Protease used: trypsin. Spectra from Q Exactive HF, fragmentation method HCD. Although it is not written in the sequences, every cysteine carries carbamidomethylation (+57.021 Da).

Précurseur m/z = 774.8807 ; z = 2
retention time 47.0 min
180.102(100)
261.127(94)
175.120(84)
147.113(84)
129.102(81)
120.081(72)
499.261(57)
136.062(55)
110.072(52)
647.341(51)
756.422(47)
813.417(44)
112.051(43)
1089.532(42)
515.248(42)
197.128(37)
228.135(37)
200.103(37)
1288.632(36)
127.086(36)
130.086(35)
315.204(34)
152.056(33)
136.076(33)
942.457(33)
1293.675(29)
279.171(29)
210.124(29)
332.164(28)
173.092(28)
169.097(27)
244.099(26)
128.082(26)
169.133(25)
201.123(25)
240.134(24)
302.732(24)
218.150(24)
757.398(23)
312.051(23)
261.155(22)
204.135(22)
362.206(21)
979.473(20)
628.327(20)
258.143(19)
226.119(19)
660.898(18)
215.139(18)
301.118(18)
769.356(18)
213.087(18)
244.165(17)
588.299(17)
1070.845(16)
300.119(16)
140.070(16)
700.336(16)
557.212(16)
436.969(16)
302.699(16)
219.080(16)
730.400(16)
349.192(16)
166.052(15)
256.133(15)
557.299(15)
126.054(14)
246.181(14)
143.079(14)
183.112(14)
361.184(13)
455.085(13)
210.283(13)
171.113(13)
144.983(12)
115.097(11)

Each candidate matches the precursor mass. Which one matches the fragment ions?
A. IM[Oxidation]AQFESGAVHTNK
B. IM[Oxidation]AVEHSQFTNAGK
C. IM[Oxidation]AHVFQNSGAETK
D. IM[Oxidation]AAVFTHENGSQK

A, peptide IM[Oxidation]AQFESGAVHTNK.

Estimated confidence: high, 99%
Peak annotations: 147.113 y1; 261.155 y2; 362.206 y3; 499.261 y4; 813.417 y8; 942.457 y9; 1089.532 y10; 1288.632 y12; 261.127 b2; 332.164 b3; 129.102 y1-H2O; 130.086 y1-NH3; 197.128 b2-CH4SO; 228.135 int GAV; 110.072 imm H; 120.081 imm F